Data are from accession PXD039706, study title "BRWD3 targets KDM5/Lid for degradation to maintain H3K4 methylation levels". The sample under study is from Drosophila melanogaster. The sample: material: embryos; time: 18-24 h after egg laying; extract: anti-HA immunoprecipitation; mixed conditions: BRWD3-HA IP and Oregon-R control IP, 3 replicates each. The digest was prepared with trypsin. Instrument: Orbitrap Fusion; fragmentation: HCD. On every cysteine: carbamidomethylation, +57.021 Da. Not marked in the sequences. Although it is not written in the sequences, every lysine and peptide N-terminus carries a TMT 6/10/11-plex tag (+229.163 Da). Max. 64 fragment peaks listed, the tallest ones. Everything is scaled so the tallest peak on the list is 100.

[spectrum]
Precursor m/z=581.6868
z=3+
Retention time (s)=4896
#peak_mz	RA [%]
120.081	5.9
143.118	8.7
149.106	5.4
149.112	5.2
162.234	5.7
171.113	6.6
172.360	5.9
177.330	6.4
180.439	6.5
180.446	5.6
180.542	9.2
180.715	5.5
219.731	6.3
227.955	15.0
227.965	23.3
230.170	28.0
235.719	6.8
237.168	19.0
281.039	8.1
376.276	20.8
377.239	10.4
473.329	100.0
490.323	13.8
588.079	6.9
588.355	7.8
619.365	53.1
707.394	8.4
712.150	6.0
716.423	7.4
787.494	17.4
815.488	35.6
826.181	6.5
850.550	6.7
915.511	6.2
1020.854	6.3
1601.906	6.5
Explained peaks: y1 at 376.276, y2 at 473.329, y2²⁺ at 237.168, y3 at 588.355, b1 at 377.239, b2 at 490.323, b3 at 619.365, b4 at 716.423, b5 at 815.488, a5 at 787.494, VA-CO internal at 143.118, VA internal at 171.113, imm(F) at 120.081, tag ion at 230.170
Likeliest peptide: FIEPVVAGLDPK
Certainty: 99%
Modifications: only the fixed ones
Calculated monoisotopic mass: 1742.0384 Da
Precursor error: +0.1 ppm
Backbone bonds with an ion: 8 of 11
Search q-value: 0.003
From protein: Proteasome subunit beta type-3 (Prosbeta3, Q9XYN7)
Specificity: one end was not made by the enzyme